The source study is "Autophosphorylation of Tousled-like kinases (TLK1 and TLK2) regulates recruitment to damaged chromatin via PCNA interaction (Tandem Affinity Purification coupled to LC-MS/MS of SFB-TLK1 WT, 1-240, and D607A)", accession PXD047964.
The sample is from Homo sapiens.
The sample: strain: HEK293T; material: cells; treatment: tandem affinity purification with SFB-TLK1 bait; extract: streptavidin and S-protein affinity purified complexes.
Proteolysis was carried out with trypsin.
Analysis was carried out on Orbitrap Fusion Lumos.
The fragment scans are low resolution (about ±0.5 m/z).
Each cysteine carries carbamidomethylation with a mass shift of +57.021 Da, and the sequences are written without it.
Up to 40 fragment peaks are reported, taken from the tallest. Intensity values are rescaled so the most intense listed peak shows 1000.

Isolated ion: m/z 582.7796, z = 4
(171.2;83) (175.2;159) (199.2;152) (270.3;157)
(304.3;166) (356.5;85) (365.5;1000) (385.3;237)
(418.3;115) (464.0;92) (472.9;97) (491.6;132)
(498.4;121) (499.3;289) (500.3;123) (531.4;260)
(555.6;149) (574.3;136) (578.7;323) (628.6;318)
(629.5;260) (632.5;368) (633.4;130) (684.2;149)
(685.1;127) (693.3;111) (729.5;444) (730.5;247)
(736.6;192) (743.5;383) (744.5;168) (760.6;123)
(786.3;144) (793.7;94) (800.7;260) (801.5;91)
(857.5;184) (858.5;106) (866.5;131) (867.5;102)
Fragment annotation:
175.2  y(1)
270.3  b(2)
304.3  y(2)
365.5  y(6)(2+)
385.3  b(3)
418.3  y(3)
472.9  b(8)(2+)
491.6  y(12)(3+) or y(8)(2+)
499.3  b(4)
500.3  b(4) iso1
531.4  y(4)
555.6  y(9)(2+)
578.7  parent-H2O(4+)
628.6  b(5) or y(10)(2+)
632.5  y(5)
633.4  y(5) iso1
693.3  y(11)(2+)
729.5  y(6)
730.5  y(6) iso1
736.6  y(12)(2+)
743.5  b(6)
744.5  b(6) iso1
793.7  y(13)(2+)
800.7  b(13)(2+)
857.5  b(7)
858.5  b(7) iso1
866.5  y(7)
Rank 1: RIN(deam)NEDNSQFKDHPTLNER
Probability correct: 60%
Close rivals: RINN(deam)EDNSQFKDHPTLNER (30%)
Taxon: Homo sapiens